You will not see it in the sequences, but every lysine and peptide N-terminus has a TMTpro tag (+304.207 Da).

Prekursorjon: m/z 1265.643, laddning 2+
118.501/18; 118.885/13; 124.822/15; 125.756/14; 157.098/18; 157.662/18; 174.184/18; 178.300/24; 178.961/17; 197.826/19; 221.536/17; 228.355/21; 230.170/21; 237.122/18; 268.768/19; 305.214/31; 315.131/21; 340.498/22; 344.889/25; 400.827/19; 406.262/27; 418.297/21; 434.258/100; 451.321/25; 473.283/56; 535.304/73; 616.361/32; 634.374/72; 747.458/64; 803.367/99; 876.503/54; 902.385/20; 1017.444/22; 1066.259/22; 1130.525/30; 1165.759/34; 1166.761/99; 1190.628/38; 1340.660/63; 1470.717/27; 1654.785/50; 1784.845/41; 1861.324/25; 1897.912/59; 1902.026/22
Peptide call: ETVLEGQEPLYFW[Dioxidation]EALGGR (prob. 35%)
Observed mass: 2529.271 Da
Marked peaks: 473.28 [y5]; 1130.53 [y9]; 1340.66 [y11]; 1654.79 [y14]; 434.26 [b1]; 535.30 [b2]; 634.37 [b3]; 747.46 [b4]; 876.50 [b5]; 1190.63 [b8]; 803.37 [y7-NH3]; 616.36 [b3-H2O]; 406.26 [a1]; 315.13 [int(EGQ)]; 305.21 [intact tag]

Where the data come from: The sample material stems from Mus musculus. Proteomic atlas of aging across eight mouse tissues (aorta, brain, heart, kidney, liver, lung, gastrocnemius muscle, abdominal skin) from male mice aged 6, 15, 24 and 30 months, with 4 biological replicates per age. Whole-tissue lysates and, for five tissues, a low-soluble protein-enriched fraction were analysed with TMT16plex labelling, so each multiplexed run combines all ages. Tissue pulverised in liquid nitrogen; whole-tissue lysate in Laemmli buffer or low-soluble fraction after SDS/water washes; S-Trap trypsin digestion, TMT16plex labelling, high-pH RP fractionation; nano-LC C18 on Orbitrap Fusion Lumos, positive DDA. Enzyme used for proteolysis: trypsin. Note that the instrument was Orbitrap Fusion Lumos.